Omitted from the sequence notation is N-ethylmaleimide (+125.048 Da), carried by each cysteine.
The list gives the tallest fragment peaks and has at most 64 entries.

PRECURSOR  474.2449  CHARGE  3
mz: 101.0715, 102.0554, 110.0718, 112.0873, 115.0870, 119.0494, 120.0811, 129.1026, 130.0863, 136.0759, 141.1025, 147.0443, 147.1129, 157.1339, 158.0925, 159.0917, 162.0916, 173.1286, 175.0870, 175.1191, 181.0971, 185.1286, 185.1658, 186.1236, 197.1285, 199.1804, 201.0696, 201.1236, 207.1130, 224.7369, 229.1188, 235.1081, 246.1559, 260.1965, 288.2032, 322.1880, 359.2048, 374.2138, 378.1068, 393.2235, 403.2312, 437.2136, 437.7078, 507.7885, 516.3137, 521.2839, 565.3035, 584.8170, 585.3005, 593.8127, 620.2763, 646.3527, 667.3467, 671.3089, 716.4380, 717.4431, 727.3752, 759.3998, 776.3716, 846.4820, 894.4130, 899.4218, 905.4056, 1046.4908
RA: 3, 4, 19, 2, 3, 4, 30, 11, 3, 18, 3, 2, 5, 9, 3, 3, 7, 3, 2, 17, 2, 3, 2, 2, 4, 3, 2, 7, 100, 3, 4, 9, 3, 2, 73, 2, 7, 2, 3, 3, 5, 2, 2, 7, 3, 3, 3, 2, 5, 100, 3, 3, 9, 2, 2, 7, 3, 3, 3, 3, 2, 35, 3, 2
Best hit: SFGDRVNEIDLR (0.99)
Modifications: none | Chemical formula: C60H97N19O21 | Monoisotopic mass: 1419.7106 Da | Error: +1.6 ppm | Matched intensity: 65% | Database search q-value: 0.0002 | Taxon: Drosophila melanogaster | Measured neutral mass: 1419.713 Da | Stretches of unproven order: R5-V6
What each peak is: y1 175.1191, y2 288.2032, y3 403.2312, y4 516.3137, y6 759.3998, y8(2+) 507.7885, y9(2+) 565.3035, y10(2+) 593.8127, y11(2+) 667.3467, b2 235.1081, b7 776.3716, b8 905.4056, y1-17 158.0925, y10-17(2+) 585.3005, a2 207.1130, ID-28 internal 201.1236, ID internal 229.1188, imm(E) 102.0554, imm(R-17) 112.0873, imm(F) 120.0811

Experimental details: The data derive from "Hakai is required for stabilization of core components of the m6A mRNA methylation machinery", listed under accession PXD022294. The sample analysed here came from Drosophila melanogaster. Sample details: strain: S2R+; material: cells; genotype: control knockdown (lacZ dsRNA). The proteins underwent trypsin digestion. Instrument: Q Exactive Plus; fragmentation: HCD.